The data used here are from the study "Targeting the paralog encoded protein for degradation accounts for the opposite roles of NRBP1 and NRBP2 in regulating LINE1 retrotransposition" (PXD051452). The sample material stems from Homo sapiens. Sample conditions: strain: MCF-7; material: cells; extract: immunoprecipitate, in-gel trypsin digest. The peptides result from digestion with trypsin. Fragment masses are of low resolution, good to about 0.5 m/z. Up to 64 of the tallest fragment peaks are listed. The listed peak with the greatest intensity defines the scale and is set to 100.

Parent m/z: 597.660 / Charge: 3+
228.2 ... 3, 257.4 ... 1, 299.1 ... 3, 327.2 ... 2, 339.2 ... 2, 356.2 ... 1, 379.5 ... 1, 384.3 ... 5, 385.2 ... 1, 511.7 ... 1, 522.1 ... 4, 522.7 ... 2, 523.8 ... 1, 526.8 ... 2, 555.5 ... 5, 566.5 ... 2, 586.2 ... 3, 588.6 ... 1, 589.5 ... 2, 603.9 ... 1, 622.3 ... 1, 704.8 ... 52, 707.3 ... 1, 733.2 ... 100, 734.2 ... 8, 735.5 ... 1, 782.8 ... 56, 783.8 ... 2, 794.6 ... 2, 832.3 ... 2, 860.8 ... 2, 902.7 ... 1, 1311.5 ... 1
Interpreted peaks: 704.8 (y_12++), 733.2 (y_13++), 782.8 (y_14++), 522.1 (y_14+++), 228.2 (b_3), 384.3 (b_5), 385.2 (b_5 isotope)
Peptide call: AGVVGPE[Methyl]LHEQLLSAEK, long shot; else AGVVGPELHE[Methyl]QLLSAEK, long shot
Positional isomers that this scan does not fully resolve.